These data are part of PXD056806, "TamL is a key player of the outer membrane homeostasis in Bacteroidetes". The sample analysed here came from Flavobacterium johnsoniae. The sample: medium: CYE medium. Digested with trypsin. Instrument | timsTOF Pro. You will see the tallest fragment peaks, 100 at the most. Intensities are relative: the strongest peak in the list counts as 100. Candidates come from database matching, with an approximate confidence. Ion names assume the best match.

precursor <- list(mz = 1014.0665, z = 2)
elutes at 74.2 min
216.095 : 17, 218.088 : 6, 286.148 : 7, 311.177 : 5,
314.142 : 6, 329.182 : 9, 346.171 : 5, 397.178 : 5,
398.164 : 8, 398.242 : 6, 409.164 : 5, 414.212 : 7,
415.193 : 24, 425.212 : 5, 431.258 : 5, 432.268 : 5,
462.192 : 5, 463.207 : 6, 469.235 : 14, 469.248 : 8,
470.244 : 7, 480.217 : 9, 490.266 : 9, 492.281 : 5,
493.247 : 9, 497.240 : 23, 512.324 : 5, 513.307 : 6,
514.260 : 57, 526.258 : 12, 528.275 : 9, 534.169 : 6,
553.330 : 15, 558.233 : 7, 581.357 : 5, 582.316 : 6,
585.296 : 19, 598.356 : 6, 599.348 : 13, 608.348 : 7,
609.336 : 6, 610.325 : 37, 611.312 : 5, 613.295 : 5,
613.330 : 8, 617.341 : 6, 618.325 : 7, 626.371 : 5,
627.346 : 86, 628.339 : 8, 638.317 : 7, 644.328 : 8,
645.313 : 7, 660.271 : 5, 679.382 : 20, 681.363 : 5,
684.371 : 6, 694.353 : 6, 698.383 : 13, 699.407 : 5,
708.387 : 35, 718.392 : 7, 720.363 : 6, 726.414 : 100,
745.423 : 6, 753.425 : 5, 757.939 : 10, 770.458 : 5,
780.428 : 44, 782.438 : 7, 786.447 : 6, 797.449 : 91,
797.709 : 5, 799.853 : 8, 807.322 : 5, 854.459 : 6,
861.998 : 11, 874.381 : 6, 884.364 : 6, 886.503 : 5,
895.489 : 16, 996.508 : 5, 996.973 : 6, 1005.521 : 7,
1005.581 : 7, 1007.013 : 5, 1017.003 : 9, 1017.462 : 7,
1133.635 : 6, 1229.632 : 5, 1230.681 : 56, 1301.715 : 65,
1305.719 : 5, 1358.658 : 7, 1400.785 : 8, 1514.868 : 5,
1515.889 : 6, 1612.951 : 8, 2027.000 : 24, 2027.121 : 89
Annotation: 726.414 b7+, 797.449 b8+, 2027.121 p+, 627.346 b6+, 1301.715 y13+, 514.260 b5+, 1230.681 y12+, 780.428 b8-NH3+, 610.325 b6-NH3+, 415.193 b4+, 497.240 b5-NH3+, 216.095 b2+, 599.348 a6+, 861.998 y17-H2O++, 1400.785 y14+, 1612.951 y16+, 398.164 b4-NH3+, 314.142 internal NAQ, 786.447 y8+, 1133.635 y11+, 609.336 b6-H2O+, 431.258 y5+, 397.178 b4-H2O+
First choice: TNAQVIVAPTFVNLQAAAAK
Est. probability: 0.90
Modified residues: none; Elemental formula: C91H151N25O27; Precursor mass error: -1.3 ppm; Explained intensity: 57%; Organism: Flavobacterium johnsoniae; Precursor neutral mass: 2026.118 Da; Order not shown by the fragments: T1-N2, A3-Q4, T10-V12, N13-Q15, A16-K20